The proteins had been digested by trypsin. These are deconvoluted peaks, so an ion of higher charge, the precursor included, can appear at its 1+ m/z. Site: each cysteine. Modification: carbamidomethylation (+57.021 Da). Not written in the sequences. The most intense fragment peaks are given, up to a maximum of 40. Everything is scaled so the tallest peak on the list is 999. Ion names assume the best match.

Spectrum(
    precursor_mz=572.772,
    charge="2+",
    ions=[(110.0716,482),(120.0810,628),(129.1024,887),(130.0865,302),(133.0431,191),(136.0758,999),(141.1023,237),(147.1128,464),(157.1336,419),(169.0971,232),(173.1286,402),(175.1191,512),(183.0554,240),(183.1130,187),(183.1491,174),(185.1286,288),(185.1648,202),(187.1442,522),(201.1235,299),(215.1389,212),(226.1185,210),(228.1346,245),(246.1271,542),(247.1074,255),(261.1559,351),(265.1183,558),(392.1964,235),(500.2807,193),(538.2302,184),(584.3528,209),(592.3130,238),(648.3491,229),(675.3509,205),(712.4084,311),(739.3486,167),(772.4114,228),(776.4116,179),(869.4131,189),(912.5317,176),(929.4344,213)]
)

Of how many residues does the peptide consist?
9 amino acid residues.

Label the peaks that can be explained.
147.1128 is y1; 261.1559 is y2; 392.1964 is y3; 592.3130 is y5; 739.3486 is y6; 129.1024 is y1-18; 130.0865 is y1-17; 675.3509 is y6-64; 265.1183 is a2; 136.0758 is immonium Y

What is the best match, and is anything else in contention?
EYLM[+15.9949]SLMNK
Confidence: 0.99

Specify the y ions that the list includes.
y1, y2, y3, y5 and y6.

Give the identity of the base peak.
Identity of m/z 136.0758: immonium Y - the immonium ion of tyrosine.

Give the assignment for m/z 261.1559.
m/z 261.1559 is assigned as y2, that is, the last 2 residues (NK), charge 1+.